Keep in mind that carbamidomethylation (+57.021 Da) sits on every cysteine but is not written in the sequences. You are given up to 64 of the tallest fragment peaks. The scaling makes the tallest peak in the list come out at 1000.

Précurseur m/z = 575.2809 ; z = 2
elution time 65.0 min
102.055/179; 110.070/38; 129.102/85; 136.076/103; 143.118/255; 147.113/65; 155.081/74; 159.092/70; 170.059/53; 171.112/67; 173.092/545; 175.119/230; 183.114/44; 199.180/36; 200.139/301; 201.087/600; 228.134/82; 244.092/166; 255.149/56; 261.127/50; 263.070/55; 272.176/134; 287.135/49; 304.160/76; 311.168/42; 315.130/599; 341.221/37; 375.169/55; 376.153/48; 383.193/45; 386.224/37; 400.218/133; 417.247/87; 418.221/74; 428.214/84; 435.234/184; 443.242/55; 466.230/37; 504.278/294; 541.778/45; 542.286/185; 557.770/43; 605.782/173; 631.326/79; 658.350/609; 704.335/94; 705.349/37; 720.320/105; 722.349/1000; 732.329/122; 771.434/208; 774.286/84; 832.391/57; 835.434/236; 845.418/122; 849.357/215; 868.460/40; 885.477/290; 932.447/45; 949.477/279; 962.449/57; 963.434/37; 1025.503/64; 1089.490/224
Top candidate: AENIM[+15.9949]ASLER [99%]
Mods: oxidation on M5; Cleavages seen: 7 of 9; Source protein: Dedicator of cytokinesis protein 11 (DOCK11, Q5JSL3); Neutral mass: 1148.547 Da; Stretches of unproven order: A1-E2, M5-A6
Peak identities:
- y1, 175.119
- y2, 304.160
- y3, 417.247
- y4, 504.278
- y6, 722.349
- y7, 835.434
- y7^2+, 418.221
- y8, 949.477
- b2, 201.087
- b3, 315.130
- b4, 428.214
- y3-17, 400.218
- y6-64, 658.350
- y6-18, 704.335
- y7-64, 771.434
- y7-64^2+, 386.224
- y8-64, 885.477
- y8-17, 932.447
- a2, 173.092
- a3, 287.135
- int(NI-28), 200.139
- int(NI), 228.134
- int(EN), 244.092
- int(IM[+15.9949]), 261.127
- int(NIM[+15.9949]), 375.169
- E immonium, 102.055

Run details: The sample was obtained from Homo sapiens. Protease: trypsin. How were the ions fragmented? By HCD.